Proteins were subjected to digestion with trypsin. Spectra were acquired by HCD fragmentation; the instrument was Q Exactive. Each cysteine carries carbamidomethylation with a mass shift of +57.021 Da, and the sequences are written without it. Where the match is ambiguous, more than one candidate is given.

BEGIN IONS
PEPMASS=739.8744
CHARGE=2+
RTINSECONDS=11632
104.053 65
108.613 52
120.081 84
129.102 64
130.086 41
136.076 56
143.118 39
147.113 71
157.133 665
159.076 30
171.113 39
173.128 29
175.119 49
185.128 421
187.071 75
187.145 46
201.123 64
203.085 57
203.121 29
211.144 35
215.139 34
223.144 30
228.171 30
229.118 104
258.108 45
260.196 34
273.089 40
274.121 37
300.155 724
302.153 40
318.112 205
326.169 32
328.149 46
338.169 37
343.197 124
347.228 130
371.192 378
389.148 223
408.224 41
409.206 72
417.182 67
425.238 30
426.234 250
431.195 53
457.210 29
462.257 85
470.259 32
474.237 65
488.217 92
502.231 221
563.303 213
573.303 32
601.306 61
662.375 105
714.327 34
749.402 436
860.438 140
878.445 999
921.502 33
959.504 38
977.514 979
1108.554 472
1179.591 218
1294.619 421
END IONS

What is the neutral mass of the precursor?
1477.734 Da, the result of (m/z minus 1.00728) times 2.

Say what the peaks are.
147.113 (y1), 260.196 (y2), 347.228 (y3), 462.257 (y4), 563.303 (y5), 662.375 (y6), 878.445 (y8), 977.514 (y9), 1108.554 (y10), 1179.591 (y11), 1294.619 (y12), 185.128 (b2), 300.155 (b3), 371.192 (b4), 502.231 (b5), 601.306 (b6), 129.102 (y1-H2O), 130.086 (y1-NH3), 860.438 (y8-H2O), 959.504 (y9-H2O), 157.133 (a2), 343.197 (a4), 474.237 (a5), 573.303 (a6), 159.076 (int DA-CO), 173.128 (int TV-CO), 187.071 (int DA), 201.123 (int TV), 203.085 (int AM), 229.118 (int LD), 302.153 (int AMV), 318.112 (int DAM), 417.182 (int DAMV), 431.195 (int LDAM), 104.053 (Imm-M)

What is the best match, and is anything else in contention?
ALDAMVDTVTDSLK
Confidence in the match: 0.99
Close rivals: -

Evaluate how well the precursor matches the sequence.
Using the theoretical m/z of 739.8740, one obtains an error of +0.6 ppm.

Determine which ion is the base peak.
mz=878.445; ion=y8; description=the last 8 residues (DTVTDSLK), charge 1+

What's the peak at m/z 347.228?
The ion observed at m/z 347.228 is y3. It represents the last 3 residues (SLK), charge 1+.

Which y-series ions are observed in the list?
y1, y2, y3, y4, y5, y6, y8, y9, y10, y11 and y12.